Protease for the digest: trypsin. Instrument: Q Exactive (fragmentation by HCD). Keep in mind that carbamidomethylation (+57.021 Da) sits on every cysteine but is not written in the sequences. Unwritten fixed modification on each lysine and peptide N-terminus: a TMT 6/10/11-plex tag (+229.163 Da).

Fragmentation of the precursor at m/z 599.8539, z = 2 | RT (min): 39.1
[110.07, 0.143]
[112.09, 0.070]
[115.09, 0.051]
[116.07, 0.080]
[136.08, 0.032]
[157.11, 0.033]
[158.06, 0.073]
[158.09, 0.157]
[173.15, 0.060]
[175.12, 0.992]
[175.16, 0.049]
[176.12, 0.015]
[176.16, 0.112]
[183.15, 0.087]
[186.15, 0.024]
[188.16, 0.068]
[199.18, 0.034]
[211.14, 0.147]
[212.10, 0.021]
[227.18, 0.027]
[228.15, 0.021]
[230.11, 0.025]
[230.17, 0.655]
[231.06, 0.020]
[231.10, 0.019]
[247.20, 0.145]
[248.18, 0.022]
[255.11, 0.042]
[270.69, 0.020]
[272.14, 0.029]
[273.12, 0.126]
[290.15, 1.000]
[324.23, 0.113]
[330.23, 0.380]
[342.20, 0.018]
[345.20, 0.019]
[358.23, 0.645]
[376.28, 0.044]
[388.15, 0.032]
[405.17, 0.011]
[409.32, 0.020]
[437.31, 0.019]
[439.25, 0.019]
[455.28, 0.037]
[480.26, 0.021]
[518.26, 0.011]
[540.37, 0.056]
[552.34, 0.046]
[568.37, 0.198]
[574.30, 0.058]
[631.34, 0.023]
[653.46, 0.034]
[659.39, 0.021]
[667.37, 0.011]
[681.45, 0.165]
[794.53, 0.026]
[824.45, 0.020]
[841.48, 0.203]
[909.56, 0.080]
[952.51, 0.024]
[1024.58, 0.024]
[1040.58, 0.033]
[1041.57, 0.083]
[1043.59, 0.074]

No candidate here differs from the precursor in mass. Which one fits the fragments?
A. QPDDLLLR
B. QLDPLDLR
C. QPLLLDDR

Answer: C, QPLLLDDR. Series b and y, matched ions: 5 for A, 4 for B and 13 for C.

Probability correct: 99%
Annotated peaks: 112.09 [Imm-R-NH3]; 157.11 [y1-H2O]; 158.09 [y1-NH3]; 175.12 [y1]; 183.15 [int PL-CO]; 199.18 [int LL-CO]; 211.14 [int PL]; 227.18 [int LL]; 230.17 [whole tag]; 231.06 [int DD]; 272.14 [y2-H2O]; 273.12 [y2-NH3]; 290.15 [y2]; 324.23 [int PLL]; 330.23 [a1]; 342.20 [int LLD]; 358.23 [b1]; 388.15 [y3-NH3]; 405.17 [y3]; 437.31 [int PLLL]; 455.28 [b2]; 518.26 [y4]; 540.37 [a3]; 552.34 [int PLLLD]; 568.37 [b3]; 631.34 [y5]; 653.46 [a4]; 667.37 [int PLLLDD]; 681.45 [b4]; 794.53 [b5]; 824.45 [y7-NH3]; 841.48 [y7]; 909.56 [b6]; 1024.58 [b7]